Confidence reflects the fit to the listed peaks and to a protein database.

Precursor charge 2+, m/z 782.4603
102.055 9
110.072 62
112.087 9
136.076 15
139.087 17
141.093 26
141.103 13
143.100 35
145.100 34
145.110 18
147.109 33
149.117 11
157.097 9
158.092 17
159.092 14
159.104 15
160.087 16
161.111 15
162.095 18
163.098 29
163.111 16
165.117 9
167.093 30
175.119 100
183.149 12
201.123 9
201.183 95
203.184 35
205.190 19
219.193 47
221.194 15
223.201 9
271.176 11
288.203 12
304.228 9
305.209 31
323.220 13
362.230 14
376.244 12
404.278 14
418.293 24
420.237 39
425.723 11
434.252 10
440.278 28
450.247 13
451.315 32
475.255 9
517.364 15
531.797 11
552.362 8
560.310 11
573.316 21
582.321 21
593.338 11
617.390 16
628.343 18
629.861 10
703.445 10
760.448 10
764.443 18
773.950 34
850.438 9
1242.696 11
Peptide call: [+304.2054]-MREEVITLIR (prob. 99%)
Molecular formula: C61[13C]7H122N19[15N]O19S | Calculated mass: 1562.9121 Da | Mass error: -3.9 ppm | Explained intensity: 23% | Bond coverage: 6 of 9 | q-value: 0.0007 | Protein: Ras GTPase-activating-like protein IQGAP1 (IQGAP1, P46940) | Taxon: Homo sapiens | Order taken from the database: M1-E4
Matched peaks:
102.055	imm E
112.087	imm R-NH3
158.092	y1-NH3
175.119	y1
271.176	y2-NH3
288.203	y2
305.209	whole tag
475.255	b5^2
531.797	b6^2
573.316	b7-H2O^2
582.321	b7^2
629.861	b8-H2O^2
773.950	p-NH3^2
850.438	b4

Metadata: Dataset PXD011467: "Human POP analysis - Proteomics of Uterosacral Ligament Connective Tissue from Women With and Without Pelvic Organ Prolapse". Biological source: Homo sapiens. Experimental condition: material: uterosacral ligament connective tissue. Digest: trypsin. For these measurements the instrument was Q Exactive.